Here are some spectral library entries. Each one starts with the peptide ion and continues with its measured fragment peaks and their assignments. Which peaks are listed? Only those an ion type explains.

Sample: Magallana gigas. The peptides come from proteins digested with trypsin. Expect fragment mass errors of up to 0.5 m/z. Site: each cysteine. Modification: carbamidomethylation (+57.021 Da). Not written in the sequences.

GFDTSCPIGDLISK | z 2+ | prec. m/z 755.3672
421.4	6 b4
460.4	8 y4
490.2	9 b5-H2O
508.3	11 b5
632.4	47 y6
633.4	17 y6 13C
650.3	25 b6-H2O
653.3	9 y12²⁺
668.3	18 b6
746.3	41 p-H2O²⁺
842.6	100 y8
843.5	33 y8 13C
878.4	18 b8
879.4	9 b8 13C
1002.6	39 y9
1003.5	19 y9 13C
1089.6	20 y10
1090.5	9 y10 13C
1190.6	8 y11
1276.6	19 b12
1277.7	9 b12 13C
Est. probability: 99%